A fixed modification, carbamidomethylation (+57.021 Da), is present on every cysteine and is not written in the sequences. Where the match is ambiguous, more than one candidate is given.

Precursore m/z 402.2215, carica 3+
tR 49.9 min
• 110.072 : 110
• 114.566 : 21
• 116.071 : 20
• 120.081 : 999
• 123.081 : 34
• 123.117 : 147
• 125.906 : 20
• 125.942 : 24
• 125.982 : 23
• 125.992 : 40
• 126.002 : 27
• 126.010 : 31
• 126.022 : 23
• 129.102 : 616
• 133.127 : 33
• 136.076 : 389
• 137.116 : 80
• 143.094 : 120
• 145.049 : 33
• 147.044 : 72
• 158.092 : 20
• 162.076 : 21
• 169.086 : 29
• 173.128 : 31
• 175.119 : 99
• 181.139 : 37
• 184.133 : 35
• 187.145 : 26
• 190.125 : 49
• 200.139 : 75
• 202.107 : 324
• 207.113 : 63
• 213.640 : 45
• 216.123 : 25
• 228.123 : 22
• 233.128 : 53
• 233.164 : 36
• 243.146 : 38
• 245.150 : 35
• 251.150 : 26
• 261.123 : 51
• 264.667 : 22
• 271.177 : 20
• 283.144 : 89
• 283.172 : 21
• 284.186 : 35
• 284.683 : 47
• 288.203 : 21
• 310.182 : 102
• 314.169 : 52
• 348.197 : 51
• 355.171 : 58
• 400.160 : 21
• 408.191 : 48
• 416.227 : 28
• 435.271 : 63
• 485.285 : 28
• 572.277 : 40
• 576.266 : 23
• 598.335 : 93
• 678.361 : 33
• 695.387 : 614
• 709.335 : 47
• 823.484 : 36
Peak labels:
175.119 y1+
288.203 y2+
435.271 y3+
598.335 y4+
695.387 y5+
348.197 y5++
823.484 y6+
158.092 y1-NH3+
271.177 y2-NH3+
678.361 y5-NH3+
283.144 a2+
200.139 int AK
233.128 int PY-CO
261.123 int PY
408.191 int PYF
120.081 imm F
136.076 imm Y
Leading candidate: FYAKPYFLR, 99%
Modifications: none
Monoisotopic mass: 1203.6441 Da
Cleavages seen: 6 of 8
Neutral mass: 1203.643 Da
Residues the ladder does not order: F1-A3

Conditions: The specimen is from Homo sapiens. The sample: strain: DG75; material: Burkitt lymphoma cells; extract: phosphotyrosine enrichment; method: Q Exactive LC-MS/MS. Cleaved with trypsin. Ions fragmented via HCD.